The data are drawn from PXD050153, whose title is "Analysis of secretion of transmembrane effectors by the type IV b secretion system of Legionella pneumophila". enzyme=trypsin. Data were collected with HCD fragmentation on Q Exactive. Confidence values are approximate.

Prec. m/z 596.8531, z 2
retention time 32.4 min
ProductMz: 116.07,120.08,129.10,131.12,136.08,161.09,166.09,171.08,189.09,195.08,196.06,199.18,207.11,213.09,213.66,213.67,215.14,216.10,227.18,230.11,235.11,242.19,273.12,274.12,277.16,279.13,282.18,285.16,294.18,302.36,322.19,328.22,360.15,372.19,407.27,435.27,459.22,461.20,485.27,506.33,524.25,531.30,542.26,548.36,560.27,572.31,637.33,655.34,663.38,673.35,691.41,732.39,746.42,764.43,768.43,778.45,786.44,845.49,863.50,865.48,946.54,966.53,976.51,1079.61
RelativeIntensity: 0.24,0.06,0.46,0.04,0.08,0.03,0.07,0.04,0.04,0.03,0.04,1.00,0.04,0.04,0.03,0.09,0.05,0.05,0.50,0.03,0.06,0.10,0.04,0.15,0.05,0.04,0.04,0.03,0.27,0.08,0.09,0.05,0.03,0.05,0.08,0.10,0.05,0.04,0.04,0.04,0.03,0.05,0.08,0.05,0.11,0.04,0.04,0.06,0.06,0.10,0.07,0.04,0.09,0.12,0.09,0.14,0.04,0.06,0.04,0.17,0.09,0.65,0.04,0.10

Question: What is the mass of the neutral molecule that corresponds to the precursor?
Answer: Neutral mass = 2 × (m/z − 1.00728) = 1191.692 Da.

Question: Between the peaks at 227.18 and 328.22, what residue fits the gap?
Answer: The peaks are 101.04 apart, matching threonine (T) with residue mass 101.05.

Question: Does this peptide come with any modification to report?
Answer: Modifications to report: none.

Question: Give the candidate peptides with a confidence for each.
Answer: ILTSSGQVIKF - near certain

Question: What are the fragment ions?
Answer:
immonium F: 120.08
internal-TS-CO: 161.09
y1: 166.09
internal-TS-H2O: 171.08
internal-TS: 189.09
a2: 199.18
internal-LT: 215.14
b2: 227.18
internal-IK: 242.19
internal-SGQ: 273.12
y2-NH3: 277.16
internal-GQV: 285.16
y2: 294.18
b3: 328.22
internal-SSGQ: 360.15
internal-SGQV: 372.19
y3: 407.27
y4: 506.33
y10-H2O²⁺: 531.30
y6: 691.41
b8-H2O: 768.43
y7: 778.45
b8: 786.44
y8: 865.48
y9: 966.53
y10: 1079.61

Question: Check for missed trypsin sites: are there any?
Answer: 1, C-terminal to K10.

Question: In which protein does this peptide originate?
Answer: IcmG protein (icmG, Q6QG00), residues 254 to 264; the same sequence is also encoded elsewhere (other genes: 3).

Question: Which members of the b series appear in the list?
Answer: b2, b3 and b8.

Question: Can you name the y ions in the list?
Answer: y1, y2, y3, y4, y6, y7, y8, y9 and y10.